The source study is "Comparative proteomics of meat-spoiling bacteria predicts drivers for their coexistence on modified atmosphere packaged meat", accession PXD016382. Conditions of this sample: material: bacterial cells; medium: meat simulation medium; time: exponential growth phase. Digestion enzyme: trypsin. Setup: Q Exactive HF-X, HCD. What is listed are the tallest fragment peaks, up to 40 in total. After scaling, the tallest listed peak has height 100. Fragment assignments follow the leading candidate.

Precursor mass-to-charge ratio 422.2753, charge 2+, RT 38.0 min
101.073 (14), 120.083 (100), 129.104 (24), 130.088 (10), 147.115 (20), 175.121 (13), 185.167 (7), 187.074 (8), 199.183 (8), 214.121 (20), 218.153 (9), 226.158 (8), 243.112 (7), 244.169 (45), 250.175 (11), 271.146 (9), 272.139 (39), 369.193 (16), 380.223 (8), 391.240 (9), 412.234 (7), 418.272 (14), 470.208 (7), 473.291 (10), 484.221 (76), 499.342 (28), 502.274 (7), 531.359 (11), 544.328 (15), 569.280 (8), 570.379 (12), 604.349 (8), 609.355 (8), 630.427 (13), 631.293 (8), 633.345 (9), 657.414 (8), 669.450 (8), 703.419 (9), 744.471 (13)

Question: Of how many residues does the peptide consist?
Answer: The peptide has 8 residues.

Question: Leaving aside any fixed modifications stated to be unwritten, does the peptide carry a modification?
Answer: Nope.

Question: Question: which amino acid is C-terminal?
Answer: K (lysine).

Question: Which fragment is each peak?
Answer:
- 147.115: y1 +K
- 218.153: y2 +A
- 418.272: y4 +TV
- 531.359: y5 +I
- 630.427: y6 +V
- 744.471: y7 +N
- 214.121: b2 +VN
- 129.104: y1-H2O
- 130.088: y1-NH3

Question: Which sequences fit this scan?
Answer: VNVITVAK
Chance of being right: 99%

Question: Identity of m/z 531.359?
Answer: Ion: y5. m/z: 531.359. Corresponds to the last 5 residues (ITVAK), charge 1+.

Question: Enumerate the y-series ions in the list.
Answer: y1, y2, y4, y5, y6 and y7.

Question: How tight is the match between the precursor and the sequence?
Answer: Calculated m/z 422.2686 implies an error of +16.0 ppm.